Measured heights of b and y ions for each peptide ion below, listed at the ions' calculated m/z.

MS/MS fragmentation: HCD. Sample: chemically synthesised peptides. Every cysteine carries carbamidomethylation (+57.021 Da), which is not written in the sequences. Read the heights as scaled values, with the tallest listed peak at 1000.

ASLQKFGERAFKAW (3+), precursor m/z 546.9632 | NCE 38
#1 159.076|250 [b2]
#2 205.097|1000 [y1]
#3 272.160|40 [b3]
#4 276.134|350 [y2]
#5 389.722|20 [y6++]
#6 400.219|40 [b4]
#7 404.229|140 [y3]
#8 454.243|120 [y7++]
#9 509.277|150 [b9++]
#10 551.298|40 [y4]
#11 556.288|180 [y9++]
#12 618.330|30 [b11++]
#13 620.335|300 [y10++]
#14 622.335|20 [y5]
#15 682.378|80 [b12++]
#16 684.365|100 [y11++]
#17 717.896|80 [b13++]
#18 732.404|30 [b7]
#19 740.907|30 [y12++]
#20 778.436|70 [y6]
#21 784.423|10 [y13++]
#22 861.446|10 [b8]
#23 907.478|100 [y7]
#24 964.500|300 [y8]
#25 1017.548|40 [b9]
#26 1111.568|290 [y9]
#27 1239.663|70 [y10]

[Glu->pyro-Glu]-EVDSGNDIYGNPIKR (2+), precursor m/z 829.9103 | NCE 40
#1 175.119|750 [y1]
#2 211.108|340 [b2]
#3 303.214|210 [y2]
#4 326.135|370 [b3]
#5 413.167|250 [b4]
#6 416.298|50 [y3]
#7 424.243|30 [y7++]
#8 470.188|70 [b5]
#9 480.785|20 [y8++]
#10 513.351|660 [y4]
#11 584.231|60 [b6]
#12 627.394|160 [y5]
#13 684.415|750 [y6]
#14 699.258|250 [b7]
#15 847.478|1000 [y7]
#16 960.562|320 [y8]
#17 1075.589|190 [y9]
#18 1189.632|60 [y10]
#19 1246.654|70 [y11]
#20 1333.686|30 [y12]

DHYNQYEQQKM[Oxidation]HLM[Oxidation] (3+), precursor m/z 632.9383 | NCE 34
#1 166.053|340 [y1]
#2 253.093|1000 [b2]
#3 279.137|190 [y2]
#4 329.633|40 [b5++]
#5 346.167|10 [y5++]
#6 411.164|20 [b6++]
#7 416.196|50 [y3]
#8 474.225|10 [y7++]
#9 475.686|30 [b7++]
#10 530.199|100 [b4]
#11 538.747|20 [y8++]
#12 563.232|80 [y4]
#13 620.278|40 [y9++]
#14 658.258|310 [b5]
#15 684.308|40 [y10++]
#16 691.327|70 [y5]
#17 741.329|80 [y11++]
#18 809.839|70 [b12++]
#19 819.385|50 [y6]
#20 821.321|110 [b6]
#21 822.861|150 [y12++]
#22 947.444|30 [y7]
#23 950.364|80 [b7]
#24 1076.486|20 [y8]
#25 1078.422|20 [b8]
#26 1206.481|20 [b9]
#27 1239.550|10 [y9]

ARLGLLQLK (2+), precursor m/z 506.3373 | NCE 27
#1 147.113|440 [y1]
#2 228.146|60 [b2]
#3 260.197|390 [y2]
#4 312.713|150 [b6++]
#5 376.742|260 [b7++]
#6 388.255|70 [y3]
#7 433.285|40 [b8++]
#8 501.340|50 [y4]
#9 511.335|180 [b5]
#10 624.419|340 [b6]
#11 671.445|60 [y6]
#12 752.478|1000 [b7]
#13 784.529|170 [y7]
#14 865.562|580 [b8]

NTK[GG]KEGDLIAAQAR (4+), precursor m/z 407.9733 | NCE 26
#1 175.119|70 [y1]
#2 187.611|30 [y3++]
#3 216.098|80 [b2]
#4 223.130|40 [y4++]
#5 246.156|230 [y2]
#6 258.648|60 [y5++]
#7 358.190|20 [b5++]
#8 374.215|500 [y3]
#9 444.215|60 [b7++]
#10 445.252|660 [y4]
#11 500.757|280 [b8++]
#12 516.289|1000 [y5]
#13 522.278|30 [y10++]
#14 557.299|100 [b9++]
#15 586.331|20 [b4]
#16 592.817|60 [b10++]
#17 715.373|20 [b5]
#18 772.395|20 [b6]
#19 887.422|60 [b7]
#20 1000.506|90 [b8]

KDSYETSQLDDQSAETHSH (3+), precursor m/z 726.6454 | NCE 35
#1 156.077|1000 [y1]
#2 243.109|320 [y2]
#3 244.129|150 [b2]
#4 331.161|50 [b3]
#5 341.151|50 [y6++]
#6 362.661|40 [b6++]
#7 380.168|260 [y3]
#8 384.667|50 [y7++]
#9 481.215|310 [y4]
#10 494.225|80 [b4]
#11 526.748|30 [b9++]
#12 610.258|230 [y5]
#13 623.267|260 [b5]
#14 681.295|340 [y6]
#15 724.315|330 [b6]
#16 768.327|480 [y7]
#17 811.347|170 [b7]
#18 896.386|70 [y8]
#19 939.405|390 [b8]
#20 1011.413|120 [y9]
#21 1126.440|200 [y10]
#22 1167.516|60 [b10]
#23 1239.524|50 [y11]
#24 1282.543|50 [b11]

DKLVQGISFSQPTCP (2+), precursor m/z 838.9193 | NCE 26
#1 116.071|220 [y1]
#2 244.129|50 [b2]
#3 276.101|600 [y2]
#4 357.213|50 [b3]
#5 377.149|310 [y3]
#6 456.282|160 [b4]
#7 474.202|1000 [y4]
#8 584.340|100 [b5]
#9 602.260|60 [y5]
#10 650.848|30 [b12++]
#11 689.292|20 [y6]
#12 701.372|70 [b13++]
#13 754.446|430 [b7]
#14 781.388|150 [b14++]
#15 841.478|100 [b8]
#16 923.393|90 [y8]
#17 988.546|110 [b9]
#18 1075.578|90 [b10]
#19 1093.498|20 [y10]
#20 1203.637|500 [b11]
#21 1221.557|40 [y11]
#22 1300.690|60 [b12]
#23 1401.737|60 [b13]

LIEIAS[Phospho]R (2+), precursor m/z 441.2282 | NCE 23
#1 175.119|30 [y1]
#2 227.175|1000 [b2]
#3 328.144|20 [y5++]
#4 342.117|30 [y2]
#5 356.218|240 [b3]
#6 384.686|80 [y6++]
#7 413.154|70 [y3]
#8 469.302|30 [b4]
#9 526.238|210 [y4]
#10 655.281|980 [y5]
#11 768.365|150 [y6]

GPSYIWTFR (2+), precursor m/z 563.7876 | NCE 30
#1 155.081|190 [b2]
#2 175.119|70 [y1]
#3 242.114|210 [b3]
#4 305.161|20 [y4++]
#5 322.187|50 [y2]
#6 361.703|20 [y5++]
#7 405.177|80 [b4]
#8 423.235|180 [y3]
#9 518.261|50 [b5]
#10 535.277|70 [y8++]
#11 609.314|1000 [y4]
#12 722.398|670 [y5]
#13 885.462|350 [y6]
#14 972.494|550 [y7]

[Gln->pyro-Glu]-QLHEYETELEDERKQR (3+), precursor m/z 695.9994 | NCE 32
#1 175.119|170 [y1]
#2 225.123|10 [b2]
#3 294.190|100 [y4++]
#4 303.178|30 [y2]
#5 358.712|700 [y5++]
#6 362.182|830 [b3]
#7 416.225|110 [y6++]
#8 431.272|70 [y3]
#9 480.746|30 [y7++]
#10 491.225|510 [b4]
#11 537.289|200 [y8++]
#12 587.374|30 [y4]
#13 601.810|60 [y9++]
#14 652.334|280 [y10++]
#15 654.288|110 [b5]
#16 716.416|70 [y5]
#17 716.855|390 [y11++]
#18 783.331|80 [b6]
#19 798.387|1000 [y12++]
#20 831.443|20 [y6]
#21 862.908|760 [y13++]
#22 884.378|30 [b7]
#23 931.437|50 [y14++]
#24 1013.421|30 [b8]
#25 1126.505|10 [b9]
#26 1370.575|30 [b11]

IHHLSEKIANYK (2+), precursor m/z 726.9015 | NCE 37
#1 147.113|130 [y1]
#2 251.150|1000 [b2]
#3 310.176|160 [y2]
#4 388.209|360 [b3]
#5 424.219|130 [y3]
#6 495.256|210 [y4]
#7 501.293|100 [b4]
#8 601.830|160 [y10++]
#9 608.340|100 [y5]
#10 670.359|100 [y11++]
#11 736.435|60 [y6]
#12 952.510|270 [y8]
#13 1065.594|220 [y9]
#14 1202.653|200 [y10]

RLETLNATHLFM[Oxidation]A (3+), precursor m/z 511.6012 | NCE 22
#1 237.090|140 [y2]
#2 307.187|40 [b5++]
#3 364.208|50 [b6++]
#4 384.159|20 [y3]
#5 399.235|30 [b3]
#6 399.727|40 [b7++]
#7 403.697|10 [y7++]
#8 450.251|10 [b8++]
#9 460.718|30 [y8++]
#10 500.283|300 [b4]
#11 518.780|120 [b9++]
#12 575.322|450 [b10++]
#13 613.367|190 [b5]
#14 648.857|1000 [b11++]
#15 722.374|600 [b12++]
#16 727.410|70 [b6]
#17 735.349|70 [y6]
#18 798.447|20 [b7]
#19 806.387|90 [y7]
#20 920.429|120 [y8]